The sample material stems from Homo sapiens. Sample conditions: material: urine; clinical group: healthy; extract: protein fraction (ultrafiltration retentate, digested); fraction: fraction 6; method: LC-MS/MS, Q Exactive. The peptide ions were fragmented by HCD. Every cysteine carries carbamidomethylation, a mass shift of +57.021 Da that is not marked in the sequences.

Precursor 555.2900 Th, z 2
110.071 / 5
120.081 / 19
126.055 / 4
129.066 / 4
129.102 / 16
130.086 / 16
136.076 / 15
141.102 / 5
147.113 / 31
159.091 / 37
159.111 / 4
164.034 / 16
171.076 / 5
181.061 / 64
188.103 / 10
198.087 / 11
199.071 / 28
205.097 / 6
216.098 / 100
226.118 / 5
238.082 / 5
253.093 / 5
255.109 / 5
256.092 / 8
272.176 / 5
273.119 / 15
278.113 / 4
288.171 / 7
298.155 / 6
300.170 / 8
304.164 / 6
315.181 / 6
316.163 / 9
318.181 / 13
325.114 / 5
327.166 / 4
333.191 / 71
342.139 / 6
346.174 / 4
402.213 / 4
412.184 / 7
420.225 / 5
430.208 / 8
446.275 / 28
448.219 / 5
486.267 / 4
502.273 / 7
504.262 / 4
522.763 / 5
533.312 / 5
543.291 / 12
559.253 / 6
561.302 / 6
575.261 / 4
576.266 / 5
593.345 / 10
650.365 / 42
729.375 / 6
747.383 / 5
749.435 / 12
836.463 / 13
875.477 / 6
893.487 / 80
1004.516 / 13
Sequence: SQGSVGFLWK as its M+1 isotope (90%)
PTMs: none | Matched intensity: 72% | Backbone bonds with an ion: 8 of 9 | Source protein: Nidogen-1 (NID1, P14543)
Peak annotations:
120.081: imm. F
129.102: y1-H2O
130.086: y1-NH3
147.113: y1
159.091: imm. W
188.103: a2
198.087: b2-H2O
199.071: b2-NH3
205.097: GF internal
216.098: b2
255.109: b3-H2O
256.092: b3-NH3
272.176: LW-CO internal
273.119: b3
300.170: LW internal
304.164: VGF internal
315.181: y2-H2O
316.163: y2-NH3
318.181: GFL internal
333.191: y2
342.139: b4-H2O
446.275: y3
502.273: y9-H2O++
504.262: GFLW internal
593.345: y4
650.365: y5
749.435: y6
836.463: y7
875.477: y8-H2O
893.487: y8
1004.516: y9-NH3